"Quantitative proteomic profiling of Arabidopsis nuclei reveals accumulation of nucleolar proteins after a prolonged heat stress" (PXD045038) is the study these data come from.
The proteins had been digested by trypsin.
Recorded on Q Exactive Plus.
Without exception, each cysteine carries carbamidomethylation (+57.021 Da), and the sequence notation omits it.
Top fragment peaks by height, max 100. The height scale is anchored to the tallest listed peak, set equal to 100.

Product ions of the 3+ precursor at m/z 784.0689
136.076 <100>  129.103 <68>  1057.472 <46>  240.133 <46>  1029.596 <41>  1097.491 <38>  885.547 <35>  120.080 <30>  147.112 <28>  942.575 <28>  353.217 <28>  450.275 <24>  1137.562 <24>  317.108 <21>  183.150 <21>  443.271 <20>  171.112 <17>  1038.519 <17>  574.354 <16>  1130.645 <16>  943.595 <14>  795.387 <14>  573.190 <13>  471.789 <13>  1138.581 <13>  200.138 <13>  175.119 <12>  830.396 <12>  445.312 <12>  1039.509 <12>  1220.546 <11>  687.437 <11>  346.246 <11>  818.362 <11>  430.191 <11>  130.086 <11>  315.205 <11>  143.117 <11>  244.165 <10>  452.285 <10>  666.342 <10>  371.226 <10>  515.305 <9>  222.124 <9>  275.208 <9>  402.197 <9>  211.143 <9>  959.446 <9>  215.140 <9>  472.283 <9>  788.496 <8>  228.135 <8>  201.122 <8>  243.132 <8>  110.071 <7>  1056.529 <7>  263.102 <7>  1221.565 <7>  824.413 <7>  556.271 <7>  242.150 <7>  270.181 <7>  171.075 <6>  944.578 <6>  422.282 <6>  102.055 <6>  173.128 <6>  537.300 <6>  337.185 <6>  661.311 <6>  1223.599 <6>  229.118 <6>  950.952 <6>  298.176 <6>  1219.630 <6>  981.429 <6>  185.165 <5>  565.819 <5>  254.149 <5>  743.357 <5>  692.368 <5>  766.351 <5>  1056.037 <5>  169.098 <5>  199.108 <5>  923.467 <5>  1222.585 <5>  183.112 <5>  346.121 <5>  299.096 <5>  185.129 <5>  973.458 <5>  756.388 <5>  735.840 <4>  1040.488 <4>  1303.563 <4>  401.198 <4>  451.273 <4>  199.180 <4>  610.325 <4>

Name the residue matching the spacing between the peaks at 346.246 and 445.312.
The spacing of 99.066 matches valine (V), whose residue mass is 99.068.

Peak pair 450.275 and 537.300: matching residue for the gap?
The match is serine (S): gap 87.025, residue mass 87.032.

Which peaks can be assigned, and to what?
102.055 -> Imm-E, 120.080 -> Imm-F, 129.103 -> y(1)-H2O, 130.086 -> y(1)-NH3, 136.076 -> Imm-Y, 143.117 -> internal VA-CO, 147.112 -> y(1), 169.098 -> b(3)^2+, 171.112 -> internal VA, 173.128 -> internal IS-CO, 183.112 -> internal IS-H2O, 183.150 -> internal PI-CO, 199.108 -> internal PT, 200.138 -> internal AK, 201.122 -> internal IS, 211.143 -> internal PI, 215.140 -> internal TI, 222.124 -> b(2)-H2O, 229.118 -> internal EV, 240.133 -> b(2), 243.132 -> internal IE, 263.102 -> internal FD, 275.208 -> y(2), 298.176 -> internal PIS, 337.185 -> b(3), 346.121 -> internal SEE, 346.246 -> y(3), 443.271 -> y(8)^2+, 445.312 -> y(4), 450.275 -> b(4), 471.789 -> y(9)^2+, 515.305 -> y(10)^2+, 537.300 -> b(5), 565.819 -> y(11)^2+, 574.354 -> y(5), 661.311 -> b(11)^2+, 666.342 -> b(6), 687.437 -> y(6), 788.496 -> y(7), 795.387 -> b(7), 885.547 -> y(8), 942.575 -> y(9), 950.952 -> y(17)^2+, 1029.596 -> y(10), 1056.037 -> y(19)^2+, 1057.472 -> b(9), 1130.645 -> y(11), 1220.546 -> b(10), 1303.563 -> b(11)-H2O

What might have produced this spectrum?
1. (pyro)-QKPISEEFDYTSGPTIEVAKK [0.99]

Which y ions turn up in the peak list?
y1, y2, y3, y4, y5, y6, y7, y8, y9, y10, y11, y17 and y19.

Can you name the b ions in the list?
b2, b3, b4, b5, b6, b7, b9, b10 and b11.

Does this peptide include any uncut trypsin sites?
The sequence shows 1: after K20.

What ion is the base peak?
The signal at m/z 136.076 is annotated Imm-Y: the immonium ion of tyrosine.